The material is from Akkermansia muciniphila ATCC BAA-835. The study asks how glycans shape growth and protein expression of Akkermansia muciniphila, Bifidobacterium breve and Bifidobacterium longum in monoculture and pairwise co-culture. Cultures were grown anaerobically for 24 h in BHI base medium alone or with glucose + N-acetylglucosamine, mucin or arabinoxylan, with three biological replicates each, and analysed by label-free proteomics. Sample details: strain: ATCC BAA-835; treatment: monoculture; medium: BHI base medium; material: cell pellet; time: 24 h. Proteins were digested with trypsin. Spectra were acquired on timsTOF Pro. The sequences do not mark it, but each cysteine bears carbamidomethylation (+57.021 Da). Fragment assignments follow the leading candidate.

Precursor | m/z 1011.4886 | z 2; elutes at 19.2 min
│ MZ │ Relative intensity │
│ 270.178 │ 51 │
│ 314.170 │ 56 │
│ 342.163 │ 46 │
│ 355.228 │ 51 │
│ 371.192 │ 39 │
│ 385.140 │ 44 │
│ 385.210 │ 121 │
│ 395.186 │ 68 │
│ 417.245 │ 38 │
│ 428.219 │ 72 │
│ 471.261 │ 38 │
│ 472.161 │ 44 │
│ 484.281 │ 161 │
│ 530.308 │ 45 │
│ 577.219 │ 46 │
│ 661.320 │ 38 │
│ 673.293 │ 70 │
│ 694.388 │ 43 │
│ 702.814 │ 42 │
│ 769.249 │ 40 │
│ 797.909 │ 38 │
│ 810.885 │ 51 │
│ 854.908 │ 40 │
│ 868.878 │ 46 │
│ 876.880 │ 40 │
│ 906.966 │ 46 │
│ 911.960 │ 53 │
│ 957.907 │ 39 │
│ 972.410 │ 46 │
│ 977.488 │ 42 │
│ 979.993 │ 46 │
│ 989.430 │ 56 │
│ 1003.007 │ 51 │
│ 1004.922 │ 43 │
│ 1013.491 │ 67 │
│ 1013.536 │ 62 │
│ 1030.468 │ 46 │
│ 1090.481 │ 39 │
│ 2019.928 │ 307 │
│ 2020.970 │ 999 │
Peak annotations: [(417.245, "y3 +LER"), (854.908, "y15^2"), (314.170, "b3 +AEI"), (385.210, "b4 +A"), (484.281, "b5 +V"), (810.885, "y14-17^2")]
Leading candidate: AEIAVVM(ox)SDNPDAYILER (low, 60%) / something else (low, 40%)